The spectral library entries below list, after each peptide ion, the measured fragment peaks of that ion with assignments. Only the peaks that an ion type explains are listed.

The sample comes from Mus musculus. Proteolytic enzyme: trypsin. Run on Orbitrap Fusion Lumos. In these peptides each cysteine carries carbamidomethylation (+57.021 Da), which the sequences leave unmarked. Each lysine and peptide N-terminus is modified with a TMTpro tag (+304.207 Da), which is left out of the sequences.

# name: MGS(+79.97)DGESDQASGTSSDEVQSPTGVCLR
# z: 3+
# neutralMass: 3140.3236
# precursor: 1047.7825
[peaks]
157.061 | 48 internal SS-H2O
159.076 | 56 internal AS
175.071 | 45 internal SS
175.119 | 274 y(1)
187.071 | 58 internal GE
198.087 | 48 internal QS-H2O
200.103 | 45 internal QA
203.066 | 92 internal SD
216.098 | 47 internal QS
244.093 | 63 internal DQ
245.077 | 74 internal DE
288.203 | 74 y(2)
305.214 | 146 tag ion
313.114 | 46 internal SDQ-H2O
315.130 | 58 internal DQA
331.125 | 56 internal SDQ
332.109 | 65 internal ESD
408.260 | 45 a(1)
431.206 | 91 y(3)-NH3
436.255 | 255 b(1)
448.233 | 351 y(3)
493.276 | 67 b(2)
547.302 | 58 y(4)
562.297 | 69 b(3)-H3PO4
604.323 | 199 y(5)
677.324 | 287 b(4)-H3PO4
705.371 | 68 y(6)
734.346 | 147 b(5)-H3PO4
775.300 | 82 b(4)
785.398 | 94 y(7)-NH3
802.423 | 999 y(7)
863.388 | 352 b(6)-H3PO4
871.446 | 74 y(8)-H2O
872.434 | 38 y(8)-NH3
889.455 | 743 y(8)
950.420 | 234 b(7)-H3PO4
961.365 | 147 b(6)
999.503 | 118 y(9)-H2O
1000.487 | 167 y(9)-NH3
1017.514 | 540 y(9)
1030.384 | 54 b(7)-H2O
1065.445 | 282 b(8)-H3PO4
1082.473 | 41 y(21)-NH3++
1116.582 | 337 y(10)
1163.423 | 96 b(8)
1193.504 | 195 b(9)-H3PO4
1227.611 | 41 y(11)-H2O
1245.624 | 153 y(11)
1264.544 | 158 b(10)-H3PO4
1291.483 | 63 b(9)
1351.571 | 43 b(11)-H3PO4
1360.650 | 127 y(12)
1362.521 | 63 b(10)
1447.684 | 143 y(13)
1534.714 | 158 y(14)
1692.777 | 90 y(16)
1779.811 | 71 y(17)
END
Match probability: 0.98

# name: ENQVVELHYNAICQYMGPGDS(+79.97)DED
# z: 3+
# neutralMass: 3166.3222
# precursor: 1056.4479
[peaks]
110.071 | 310 immonium H
136.076 | 66 immonium Y
155.081 | 67 internal GP
229.118 | 40 internal VE
245.077 | 69 y(2)-H2O
251.150 | 42 internal LH
270.108 | 166 internal PGD
278.114 | 45 internal YN
289.096 | 85 internal CQ
305.214 | 120 tag ion
327.130 | 107 internal GPGD
349.150 | 64 internal YNA
415.172 | 71 internal HYN
434.257 | 128 b(1)
447.137 | 62 y(4)-H3PO4
452.159 | 64 internal CQY
486.209 | 83 internal HYNA
548.300 | 74 b(2)
562.162 | 90 y(5)-H3PO4
583.200 | 81 internal CQYM
619.184 | 60 y(6)-H3PO4
648.364 | 40 a(3)
676.358 | 351 b(3)
716.237 | 555 y(7)-H3PO4
747.433 | 118 a(4)
773.258 | 437 y(8)-H3PO4
775.427 | 609 b(4)
814.214 | 135 y(7)
849.447 | 46 b(12)-NH3++
871.234 | 141 y(8)
874.495 | 462 b(5)
904.297 | 69 y(9)-H3PO4
975.538 | 77 a(6)
1003.537 | 861 b(6)
1116.621 | 824 b(7)
1225.686 | 187 a(8)
1235.668 | 58 b(8)-H2O
1253.681 | 669 b(8)
1388.752 | 60 a(9)
1416.744 | 382 b(9)
1502.792 | 160 a(10)
1530.786 | 903 b(10)
1573.831 | 92 a(11)
1584.802 | 60 b(11)-NH3
1601.824 | 999 b(11)
1686.909 | 117 a(12)
1714.908 | 330 b(12)
1874.941 | 205 b(13)
1974.997 | 58 a(14)
2002.995 | 207 b(14)
END
Match probability: 0.99

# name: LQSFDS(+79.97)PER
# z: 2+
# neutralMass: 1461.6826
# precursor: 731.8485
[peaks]
120.081 | 61 immonium F
175.119 | 289 y(1)
305.214 | 238 tag ion
384.188 | 53 y(3)-NH3
390.304 | 44 a(1)
401.214 | 414 y(3)
418.299 | 157 b(1)
470.236 | 143 y(4)-H3PO4
546.357 | 132 b(2)
585.262 | 29 y(5)-H3PO4
633.389 | 90 b(3)
682.860 | 999 p-H3PO4++
752.462 | 31 a(4)
780.456 | 77 b(4)
819.364 | 63 y(7)-H3PO4
895.484 | 92 b(5)
947.419 | 65 y(8)-H3PO4
964.504 | 116 b(6)-H3PO4
END
Match probability: 0.99

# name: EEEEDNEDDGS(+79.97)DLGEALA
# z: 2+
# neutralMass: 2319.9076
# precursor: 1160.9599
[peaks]
305.214 | 354 tag ion
434.257 | 527 b(1)
563.299 | 306 b(2)
664.346 | 157 a(3)
692.341 | 732 b(3)
793.387 | 132 a(4)
821.385 | 580 b(4)
918.403 | 127 b(5)-H2O
936.411 | 999 b(5)
1033.424 | 172 b(6)-NH3
1050.454 | 487 b(6)
1151.502 | 143 a(7)
1179.495 | 465 b(7)
1276.510 | 156 b(8)-H2O
1294.518 | 253 b(8)
1409.546 | 153 b(9)
END
Match probability: 0.99

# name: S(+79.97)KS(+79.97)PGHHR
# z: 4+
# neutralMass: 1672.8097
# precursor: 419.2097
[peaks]
110.071 | 876 immonium H
112.087 | 107 immonium R-NH3
157.108 | 67 y(1)-H2O
158.092 | 132 y(1)-NH3
175.119 | 999 y(1)
225.122 | 233 y(3)++
294.167 | 68 y(2)-H2O
295.151 | 98 y(2)-NH3
305.214 | 456 tag ion
312.178 | 550 y(2)
403.772 | 123 b(2)-H3PO4++
449.236 | 302 y(3)
487.271 | 67 b(3)-H3PO4++
506.258 | 470 y(4)
603.311 | 356 y(5)
672.332 | 71 y(6)-H3PO4
END
Match probability: 0.99